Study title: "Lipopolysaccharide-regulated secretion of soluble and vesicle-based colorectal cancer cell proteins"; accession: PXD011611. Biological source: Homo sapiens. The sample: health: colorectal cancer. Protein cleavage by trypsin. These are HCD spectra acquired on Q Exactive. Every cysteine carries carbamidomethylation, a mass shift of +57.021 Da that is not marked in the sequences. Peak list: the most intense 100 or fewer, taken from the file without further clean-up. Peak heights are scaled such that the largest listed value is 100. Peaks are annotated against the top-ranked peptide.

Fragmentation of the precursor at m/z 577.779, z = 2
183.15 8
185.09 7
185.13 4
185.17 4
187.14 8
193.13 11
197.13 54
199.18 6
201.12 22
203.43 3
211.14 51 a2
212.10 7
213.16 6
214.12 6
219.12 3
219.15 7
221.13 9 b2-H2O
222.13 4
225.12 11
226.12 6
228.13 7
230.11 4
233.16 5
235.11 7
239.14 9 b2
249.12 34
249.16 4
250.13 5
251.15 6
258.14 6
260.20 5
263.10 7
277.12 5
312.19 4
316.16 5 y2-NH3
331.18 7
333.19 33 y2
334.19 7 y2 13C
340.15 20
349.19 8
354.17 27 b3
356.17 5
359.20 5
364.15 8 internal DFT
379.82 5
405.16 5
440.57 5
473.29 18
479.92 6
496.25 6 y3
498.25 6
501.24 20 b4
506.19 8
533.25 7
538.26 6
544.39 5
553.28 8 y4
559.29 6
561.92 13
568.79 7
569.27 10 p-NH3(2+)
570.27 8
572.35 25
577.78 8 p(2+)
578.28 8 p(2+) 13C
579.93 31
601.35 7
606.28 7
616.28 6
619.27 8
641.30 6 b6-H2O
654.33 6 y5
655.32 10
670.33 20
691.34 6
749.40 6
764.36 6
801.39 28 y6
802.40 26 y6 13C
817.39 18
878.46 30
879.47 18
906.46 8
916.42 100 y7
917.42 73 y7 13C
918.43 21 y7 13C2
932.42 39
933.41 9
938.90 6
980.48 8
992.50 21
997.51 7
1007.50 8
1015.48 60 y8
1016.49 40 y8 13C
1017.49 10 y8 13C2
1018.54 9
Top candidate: (ac)-PVDFTGYWK
Confidence: almost certain, 99%
Calculated mass: 1153.5444 Da | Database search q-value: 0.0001 | From protein: Retinol-binding protein 1 (RBP1, P09455) | Position in protein: 2-10 | Protein's organism: Homo sapiens